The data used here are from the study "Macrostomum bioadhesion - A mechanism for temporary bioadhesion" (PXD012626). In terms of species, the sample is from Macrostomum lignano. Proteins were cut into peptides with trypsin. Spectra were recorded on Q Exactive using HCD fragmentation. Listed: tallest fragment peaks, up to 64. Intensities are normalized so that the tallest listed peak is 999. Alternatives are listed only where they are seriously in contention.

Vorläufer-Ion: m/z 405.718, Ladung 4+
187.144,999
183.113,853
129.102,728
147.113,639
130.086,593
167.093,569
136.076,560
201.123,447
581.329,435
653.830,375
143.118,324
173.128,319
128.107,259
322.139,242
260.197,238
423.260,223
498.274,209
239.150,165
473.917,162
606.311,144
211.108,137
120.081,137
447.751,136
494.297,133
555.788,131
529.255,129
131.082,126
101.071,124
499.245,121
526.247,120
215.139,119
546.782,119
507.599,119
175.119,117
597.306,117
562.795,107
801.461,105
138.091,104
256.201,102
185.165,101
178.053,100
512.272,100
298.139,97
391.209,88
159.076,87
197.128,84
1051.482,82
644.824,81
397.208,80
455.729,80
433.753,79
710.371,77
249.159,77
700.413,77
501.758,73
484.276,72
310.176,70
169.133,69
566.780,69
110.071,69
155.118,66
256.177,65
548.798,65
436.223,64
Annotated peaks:
mz,ion
147.113,y1 +K
310.176,y2 +Y
397.208,y3 +S
526.247,y4 +E
1051.482,y8
653.830,y10²⁺ +VR
436.223,y10³⁺
710.371,y11²⁺ +I
473.917,y11³⁺
507.599,y12³⁺ +T
201.123,b2 +VT
129.102,y1-H2O
130.086,y1-NH3
644.824,y10-H2O²⁺
183.113,b2-H2O
173.128,a2
110.071,immonium H
136.076,immonium Y
Hits:
  VTIVRPYAH(+57.02)ESYK (65%)
  VTIVRPYAHE(+57.02)SYK (5%)